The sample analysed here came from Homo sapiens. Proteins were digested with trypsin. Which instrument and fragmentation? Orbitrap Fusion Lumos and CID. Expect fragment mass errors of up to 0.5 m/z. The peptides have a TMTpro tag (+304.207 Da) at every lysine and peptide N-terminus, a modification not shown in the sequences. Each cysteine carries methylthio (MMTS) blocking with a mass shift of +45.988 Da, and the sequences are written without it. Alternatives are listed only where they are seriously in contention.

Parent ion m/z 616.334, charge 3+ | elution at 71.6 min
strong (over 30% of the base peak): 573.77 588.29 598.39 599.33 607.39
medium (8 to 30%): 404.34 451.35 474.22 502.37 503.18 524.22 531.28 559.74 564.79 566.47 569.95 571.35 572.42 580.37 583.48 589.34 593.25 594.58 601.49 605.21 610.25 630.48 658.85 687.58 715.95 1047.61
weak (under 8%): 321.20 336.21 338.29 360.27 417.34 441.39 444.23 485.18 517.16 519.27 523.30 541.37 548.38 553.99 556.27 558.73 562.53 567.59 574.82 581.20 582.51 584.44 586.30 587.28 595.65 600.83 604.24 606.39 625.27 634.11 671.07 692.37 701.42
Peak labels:
360.27: y3+ +QGR
417.34: y4+ +G
474.22: y5+ +G
531.28: y6+ +G
588.29: y7+ +G
701.42: y8+ +L
594.58: y12++
1047.61: b6+
573.77: b7++ +V
630.48: b8++ +L
687.58: b10++ +GG
564.79: b7-H2O++
658.85: y13++ or b9++
589.34: y7+ isotope
Possible peptides: {"ILEEEEVLGGGGQGR": "highly likely, 90%"}
Modifications: only the fixed ones
Chemical formula: C72[13C]7H132N20[15N]2O28
Calculated mass: 1845.9757 Da
Matched intensity: 29%
Bond coverage: 8 of 14
Protein's organism: Homo sapiens
Order not shown by the fragments: I1-E3, Q13-R15